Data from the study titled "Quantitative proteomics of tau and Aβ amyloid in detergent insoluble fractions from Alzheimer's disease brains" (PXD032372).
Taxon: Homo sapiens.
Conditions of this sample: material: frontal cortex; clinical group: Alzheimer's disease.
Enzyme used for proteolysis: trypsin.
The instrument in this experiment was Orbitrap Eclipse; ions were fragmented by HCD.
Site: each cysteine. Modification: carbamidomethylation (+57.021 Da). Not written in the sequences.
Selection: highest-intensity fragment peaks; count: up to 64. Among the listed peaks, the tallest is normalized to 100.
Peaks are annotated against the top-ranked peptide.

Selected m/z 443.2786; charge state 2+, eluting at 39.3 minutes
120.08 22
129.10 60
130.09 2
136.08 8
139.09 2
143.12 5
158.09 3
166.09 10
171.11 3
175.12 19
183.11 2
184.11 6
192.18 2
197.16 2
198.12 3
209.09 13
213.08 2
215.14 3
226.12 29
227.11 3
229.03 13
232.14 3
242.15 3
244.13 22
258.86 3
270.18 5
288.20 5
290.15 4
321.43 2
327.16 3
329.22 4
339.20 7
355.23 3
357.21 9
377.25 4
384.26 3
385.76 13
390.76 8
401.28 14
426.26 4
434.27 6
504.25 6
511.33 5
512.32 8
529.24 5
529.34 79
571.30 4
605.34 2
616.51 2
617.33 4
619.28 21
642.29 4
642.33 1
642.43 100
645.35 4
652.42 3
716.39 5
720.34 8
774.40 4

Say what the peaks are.
175.12 (y_1+ +R), 288.20 (y_2+ +L), 401.28 (y_3+ +L), 529.34 (y_4+ +Q), 642.43 (y_5+ +I), 385.76 (y_6++ +K), 244.13 (b_2+ +DK), 357.21 (b_3+ +I), 158.09 (y_1-NH3+), 384.26 (y_3-NH3+), 511.33 (y_4-H2O+), 512.32 (y_4-NH3+), 377.25 (y_6-NH3++), 226.12 (b_2-H2O+), 339.20 (b_3-H2O+), 329.22 (a_3+), 434.27 (precursor-H2O++), 242.15 (IQ internal), 355.23 (IQL internal)

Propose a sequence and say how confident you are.
DKIQLLR, probability 99%